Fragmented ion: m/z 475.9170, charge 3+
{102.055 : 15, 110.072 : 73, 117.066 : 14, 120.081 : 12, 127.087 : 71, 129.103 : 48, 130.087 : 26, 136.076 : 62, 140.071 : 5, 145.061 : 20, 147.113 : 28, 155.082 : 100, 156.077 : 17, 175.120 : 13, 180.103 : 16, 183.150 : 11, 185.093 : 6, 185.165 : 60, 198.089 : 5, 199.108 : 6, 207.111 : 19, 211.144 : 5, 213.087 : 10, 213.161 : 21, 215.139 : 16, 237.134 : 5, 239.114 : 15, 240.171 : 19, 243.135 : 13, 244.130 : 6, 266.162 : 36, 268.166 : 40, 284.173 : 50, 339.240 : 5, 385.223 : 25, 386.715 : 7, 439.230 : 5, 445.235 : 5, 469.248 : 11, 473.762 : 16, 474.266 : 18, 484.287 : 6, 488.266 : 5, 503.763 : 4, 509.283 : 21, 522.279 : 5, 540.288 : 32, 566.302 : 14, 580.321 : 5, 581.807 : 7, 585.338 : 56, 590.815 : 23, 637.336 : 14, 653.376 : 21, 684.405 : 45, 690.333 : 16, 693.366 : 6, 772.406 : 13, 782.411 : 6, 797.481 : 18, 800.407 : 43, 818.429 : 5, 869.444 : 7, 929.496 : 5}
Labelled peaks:
imm. E: 102.055
imm. H: 110.072
y1-H2O: 129.103
y1-NH3: 130.087
y1: 147.113
a2: 185.165
b2: 213.161
y2-H2O: 266.162
y2: 284.173
y4: 469.248
y5: 540.288
y6: 653.376
y7: 782.411
y8: 869.444
Putative IDs: {"VLETNSELANAHK": "99%"}
PTMs: none; Explained intensity: 33%; Cleavages seen: 8 of 12; Organism: Neurospora crassa; Observed mass: 1424.729 Da

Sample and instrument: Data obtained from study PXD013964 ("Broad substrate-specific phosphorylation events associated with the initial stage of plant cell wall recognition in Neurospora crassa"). This one is from Neurospora crassa. The sample: strain: FGSC 2489; genotype: wild type; medium: Vogel's salts, pre-grown on 2% sucrose; treatment: cellobiose; dose: 0.5%; time: 2 minute. Cleaved with trypsin. Measurements were performed with Q Exactive as the instrument.